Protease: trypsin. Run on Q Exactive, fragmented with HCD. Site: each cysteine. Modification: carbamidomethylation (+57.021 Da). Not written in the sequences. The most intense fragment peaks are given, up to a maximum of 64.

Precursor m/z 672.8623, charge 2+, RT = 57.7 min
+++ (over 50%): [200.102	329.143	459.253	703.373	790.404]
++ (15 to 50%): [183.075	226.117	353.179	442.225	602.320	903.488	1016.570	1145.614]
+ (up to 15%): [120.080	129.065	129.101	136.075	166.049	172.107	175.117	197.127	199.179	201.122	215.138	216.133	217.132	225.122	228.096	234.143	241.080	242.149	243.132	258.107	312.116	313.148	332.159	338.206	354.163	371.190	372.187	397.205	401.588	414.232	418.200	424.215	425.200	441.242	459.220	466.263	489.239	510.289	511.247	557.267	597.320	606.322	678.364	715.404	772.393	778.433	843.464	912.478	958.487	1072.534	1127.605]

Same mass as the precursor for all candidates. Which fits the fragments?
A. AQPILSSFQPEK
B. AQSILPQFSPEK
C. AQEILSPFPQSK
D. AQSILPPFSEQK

Answer C: AQEILSPFPQSK. Looking at matched b and y ions, we get 2 for A, 2 for B, 11 for C and 2 for D.

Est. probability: 99%
Labelled peaks:
F immonium: 120.080
y1-H2O: 129.101
a2: 172.107
b2-NH3: 183.075
b2: 200.102
internal-LS: 201.122
internal-EI-CO: 215.138
y2-H2O: 216.133
internal-EI-H2O: 225.122
internal-PQ: 226.117
y2: 234.143
internal-EI: 243.132
internal-QE: 258.107
b3-NH3: 312.116
internal-PQS: 313.148
b3: 329.143
internal-SPF: 332.159
internal-QEI-H2O: 353.179
internal-QEI: 371.190
a4: 414.232
b4-H2O: 424.215
b4-NH3: 425.200
y4-H2O: 441.242
b4: 442.225
y4: 459.253
internal-PFPQS: 557.267
y5: 606.322
y6: 703.373
y7-H2O: 772.393
y7: 790.404
y8: 903.488
y9: 1016.570
y10-H2O: 1127.605
y10: 1145.614